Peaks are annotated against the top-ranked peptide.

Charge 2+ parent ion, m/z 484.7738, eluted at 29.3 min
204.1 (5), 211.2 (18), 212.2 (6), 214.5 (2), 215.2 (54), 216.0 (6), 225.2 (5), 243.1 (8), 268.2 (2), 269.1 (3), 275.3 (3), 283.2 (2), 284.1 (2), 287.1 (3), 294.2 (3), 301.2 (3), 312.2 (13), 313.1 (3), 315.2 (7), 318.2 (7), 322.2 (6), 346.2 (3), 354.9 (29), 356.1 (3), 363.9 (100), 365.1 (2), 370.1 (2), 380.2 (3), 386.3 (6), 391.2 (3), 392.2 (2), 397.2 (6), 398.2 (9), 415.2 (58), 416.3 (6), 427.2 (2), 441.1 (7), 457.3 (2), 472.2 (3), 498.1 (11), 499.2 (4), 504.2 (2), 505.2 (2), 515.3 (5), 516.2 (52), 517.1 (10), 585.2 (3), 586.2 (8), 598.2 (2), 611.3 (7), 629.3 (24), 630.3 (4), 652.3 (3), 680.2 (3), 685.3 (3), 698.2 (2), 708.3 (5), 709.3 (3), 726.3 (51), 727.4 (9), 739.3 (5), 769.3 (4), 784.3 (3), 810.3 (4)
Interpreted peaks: 204.1: y2+ +GK, 318.2: y3+ +N, 415.2: y4+ +P, 516.2: y5+ +T, 629.3: y6+ +L, 726.3: y7+ +P, 363.9: y7++, 243.1: b2+ +EL, 398.2: y4-NH3+, 498.1: y5-H2O+, 611.3: y6-H2O+, 354.9: y7-H2O++, 225.2: b2-H2O+, 322.2: b3-H2O+, 215.2: a2+, 312.2: a3+, 416.3: y4+ 13C, 517.1: y5+ 13C, 630.3: y6+ 13C, 727.4: y7+ 13C
Best match: ELPLTPNGK
Posterior probability: 0.99
PTMs: none; Monoisotopic mass: 967.5338 Da; Error: -0.8 ppm; Bonds covered: 6 of 8; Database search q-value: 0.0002; Observed mass: 967.533 Da

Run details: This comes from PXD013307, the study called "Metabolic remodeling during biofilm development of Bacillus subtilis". In terms of species, the sample is from Bacillus subtilis subsp. subtilis NCIB 3610 = ATCC 6051 = DSM 10. Sample conditions: strain: NCIB 3610; material: pellicle biofilm cells; time: 28 h. Protein cleavage by trypsin. Fragmentation | HCD. Fragment masses are of low resolution, good to about 0.5 m/z.